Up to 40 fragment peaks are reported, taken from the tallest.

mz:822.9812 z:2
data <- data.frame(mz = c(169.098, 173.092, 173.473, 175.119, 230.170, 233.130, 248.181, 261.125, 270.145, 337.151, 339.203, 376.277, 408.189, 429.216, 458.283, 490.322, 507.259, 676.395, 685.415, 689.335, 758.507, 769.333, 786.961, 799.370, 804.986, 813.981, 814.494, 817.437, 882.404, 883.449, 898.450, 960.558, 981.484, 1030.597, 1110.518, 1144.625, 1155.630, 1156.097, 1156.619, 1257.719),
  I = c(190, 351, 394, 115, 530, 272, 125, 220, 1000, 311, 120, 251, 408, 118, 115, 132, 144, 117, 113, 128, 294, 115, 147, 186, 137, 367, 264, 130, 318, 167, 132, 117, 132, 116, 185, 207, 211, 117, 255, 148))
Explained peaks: -
Rank 1: unidentified

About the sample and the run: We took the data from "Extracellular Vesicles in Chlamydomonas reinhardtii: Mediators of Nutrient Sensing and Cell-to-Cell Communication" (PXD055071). Sample source (organism): Chlamydomonas reinhardtii. Conditions of this sample: material: extracellular vesicles from culture medium. Protein cleavage by trypsin. The instrument in this experiment was Orbitrap Fusion; ions were fragmented by HCD.